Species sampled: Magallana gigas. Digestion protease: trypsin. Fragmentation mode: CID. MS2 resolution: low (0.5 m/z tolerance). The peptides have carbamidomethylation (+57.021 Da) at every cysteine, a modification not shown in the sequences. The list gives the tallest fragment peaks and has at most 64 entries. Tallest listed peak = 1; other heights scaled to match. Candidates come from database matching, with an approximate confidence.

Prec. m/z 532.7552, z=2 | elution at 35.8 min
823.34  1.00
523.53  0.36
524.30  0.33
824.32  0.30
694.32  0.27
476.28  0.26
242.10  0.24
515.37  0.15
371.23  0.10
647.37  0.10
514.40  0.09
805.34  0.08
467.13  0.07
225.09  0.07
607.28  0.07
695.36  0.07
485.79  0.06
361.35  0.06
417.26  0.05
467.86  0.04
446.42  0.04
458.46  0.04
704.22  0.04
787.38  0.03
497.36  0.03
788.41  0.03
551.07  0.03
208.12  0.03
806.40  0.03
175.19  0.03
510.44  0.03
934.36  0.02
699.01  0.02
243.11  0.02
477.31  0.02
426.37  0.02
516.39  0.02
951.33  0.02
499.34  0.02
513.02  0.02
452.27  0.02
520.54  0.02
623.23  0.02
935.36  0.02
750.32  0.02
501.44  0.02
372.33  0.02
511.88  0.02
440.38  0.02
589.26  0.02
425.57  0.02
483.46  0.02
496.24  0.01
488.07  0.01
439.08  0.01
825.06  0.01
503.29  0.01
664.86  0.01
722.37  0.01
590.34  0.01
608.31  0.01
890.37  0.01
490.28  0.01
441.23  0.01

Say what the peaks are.
175.19 [y1 +R], 361.35 [y3 +SV], 476.28 [y4 +D], 607.28 [y5 +M], 694.32 [y6 +S], 823.34 [y7 +E], 242.10 [b2 +IQ], 371.23 [b3 +E], 704.22 [b6 +SMD], 805.34 [y7-H2O], 934.36 [y8-NH3], 225.09 [b2-NH3], 523.53 [parent-H2O^2+], 372.33 [b3 M+1], 477.31 [y4 M+1], 608.31 [y5 M+1], 695.36 [y6 M+1], 824.32 [y7 M+1]

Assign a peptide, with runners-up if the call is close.
IQESMDSVR (prob. 0.99)

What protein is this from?
Glutamate receptor-interacting protein 1 (CGI_10026499, K1S0N3), residues 631 to 639 (shared; other genes: 1).

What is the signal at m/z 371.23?
m/z 371.23, ion b3, the first 3 residues (IQE), charge 1+.

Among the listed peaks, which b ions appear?
b2, b3 and b6.

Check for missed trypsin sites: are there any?
No site was missed.